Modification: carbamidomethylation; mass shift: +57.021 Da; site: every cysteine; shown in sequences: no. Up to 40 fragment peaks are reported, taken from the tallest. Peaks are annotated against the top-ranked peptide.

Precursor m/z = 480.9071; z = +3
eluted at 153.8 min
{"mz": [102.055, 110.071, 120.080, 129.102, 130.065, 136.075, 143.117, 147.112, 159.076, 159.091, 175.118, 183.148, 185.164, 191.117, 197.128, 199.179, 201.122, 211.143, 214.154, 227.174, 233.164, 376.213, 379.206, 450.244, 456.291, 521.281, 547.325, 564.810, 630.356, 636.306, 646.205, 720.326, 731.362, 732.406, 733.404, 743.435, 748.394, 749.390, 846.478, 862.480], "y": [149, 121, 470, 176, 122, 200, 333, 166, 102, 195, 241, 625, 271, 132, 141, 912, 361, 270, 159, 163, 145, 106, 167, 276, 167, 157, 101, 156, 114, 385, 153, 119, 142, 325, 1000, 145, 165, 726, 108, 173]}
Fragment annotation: 102.055 (imm E), 120.080 (imm F), 175.118 (y1), 233.164 (a2), 379.206 (y3), 450.244 (y4), 521.281 (y5), 636.306 (y6), 749.390 (y7)
Top candidate: FLSNTELN[Deamidated]AAFGR
P(correct): 99%
Modifications: deamidation on N8
Elemental formula: C64H97N17O21
Theoretical neutral mass: 1439.7045 Da
Neutral mass: 1439.699 Da
Residues whose order the peaks leave open: F1-E6, F11-G12

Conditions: Digestion was done with trypsin. The instrument in this experiment was Q Exactive; ions were fragmented by HCD.